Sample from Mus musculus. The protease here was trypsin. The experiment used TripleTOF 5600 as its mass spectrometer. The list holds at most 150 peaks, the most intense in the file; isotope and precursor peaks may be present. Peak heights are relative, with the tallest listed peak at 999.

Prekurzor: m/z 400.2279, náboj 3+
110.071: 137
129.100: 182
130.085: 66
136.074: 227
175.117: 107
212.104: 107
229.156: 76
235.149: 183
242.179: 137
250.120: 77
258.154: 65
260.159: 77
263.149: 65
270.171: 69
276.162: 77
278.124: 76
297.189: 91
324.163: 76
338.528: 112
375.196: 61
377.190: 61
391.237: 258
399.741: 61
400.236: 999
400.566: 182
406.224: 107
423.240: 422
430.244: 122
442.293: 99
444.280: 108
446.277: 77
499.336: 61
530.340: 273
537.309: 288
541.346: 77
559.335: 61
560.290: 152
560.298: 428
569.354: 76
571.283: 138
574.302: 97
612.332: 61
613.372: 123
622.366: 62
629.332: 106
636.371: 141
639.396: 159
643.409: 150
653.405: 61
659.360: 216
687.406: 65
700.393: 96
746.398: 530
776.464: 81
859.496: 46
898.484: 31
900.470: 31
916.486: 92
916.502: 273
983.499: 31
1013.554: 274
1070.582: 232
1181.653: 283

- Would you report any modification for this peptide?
  No, nothing to report.

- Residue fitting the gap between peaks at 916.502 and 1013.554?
  The gap comes to 97.052. The residue that fits is proline (P), residue mass 97.053.

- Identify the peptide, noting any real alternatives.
  KGPGISVHFTR
Reliability: 0.99

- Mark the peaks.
  Imm-H	110.071
y1	175.117
GPG internal	212.104
y2-18	258.154
y2	276.162
y3	423.240
y7^2	430.244
y4	560.298
b7-17	622.366
b7	639.396
y5	659.360
y6	746.398
y7	859.496
y8-18	898.484
y8	916.502
y9	1013.554
y10	1070.582

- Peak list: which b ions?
  b7.

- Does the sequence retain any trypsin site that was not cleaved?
  n = 1; after K1.

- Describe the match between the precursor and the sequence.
  That is an error of 0.0 ppm, since the calculated m/z is 400.2279.

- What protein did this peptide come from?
  Cytochrome P450 7B1 (Cyp7b1, Q60991), residues 331 to 341.